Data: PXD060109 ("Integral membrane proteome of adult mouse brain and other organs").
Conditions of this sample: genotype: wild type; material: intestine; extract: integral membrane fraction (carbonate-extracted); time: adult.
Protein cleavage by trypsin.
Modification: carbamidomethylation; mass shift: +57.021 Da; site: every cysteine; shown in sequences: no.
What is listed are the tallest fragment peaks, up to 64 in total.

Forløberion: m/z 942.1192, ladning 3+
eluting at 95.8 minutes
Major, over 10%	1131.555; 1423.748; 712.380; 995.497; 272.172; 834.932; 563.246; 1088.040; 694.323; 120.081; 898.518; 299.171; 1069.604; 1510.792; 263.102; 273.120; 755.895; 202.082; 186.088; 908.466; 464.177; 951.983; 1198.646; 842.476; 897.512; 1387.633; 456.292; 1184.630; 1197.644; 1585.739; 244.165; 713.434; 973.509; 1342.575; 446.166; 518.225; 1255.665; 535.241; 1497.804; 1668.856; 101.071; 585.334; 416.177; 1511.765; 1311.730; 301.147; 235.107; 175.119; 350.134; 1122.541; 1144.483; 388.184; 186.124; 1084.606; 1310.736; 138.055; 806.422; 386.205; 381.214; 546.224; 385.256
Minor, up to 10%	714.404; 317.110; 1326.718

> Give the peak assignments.
* 175.12 = y1
* 272.17 = y2
* 385.26 = y3
* 456.29 = y4
* 585.33 = y5
* 713.43 = y6
* 842.48 = y7
* 1069.60 = y9
* 1184.63 = y10
* 1255.67 = y11
* 1423.75 = y13
* 712.38 = y13++
* 1510.79 = y14
* 755.90 = y14++
* 806.42 = y15++
* 1668.86 = y16
* 834.93 = y16++
* 908.47 = y17++
* 951.98 = y18++
* 995.50 = y19++
* 1088.04 = y21++
* 1131.56 = y22++
* 263.10 = b2
* 350.13 = b3
* 464.18 = b4
* 563.25 = b5
* 1122.54 = y22-H2O++
* 446.17 = b4-H2O
* 546.22 = b5-NH3
* 235.11 = a2
* 186.09 = internal GQ
* 202.08 = internal SN
* 273.12 = internal SGQ
* 317.11 = internal DSN
* 388.18 = internal SNVS
* 416.18 = internal DSNV
* 101.07 = imm(Q)
* 120.08 = imm(F)

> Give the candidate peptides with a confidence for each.
FDSNVSGQSSFGTSPAADNIEKEALPR, 0.99

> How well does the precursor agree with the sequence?
That is an error of +1.6 ppm, since the calculated m/z is 942.1177.

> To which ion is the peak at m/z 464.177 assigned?
The peak at m/z 464.177 is the ion b4, which here means the first 4 residues (FDSN), charge 1+.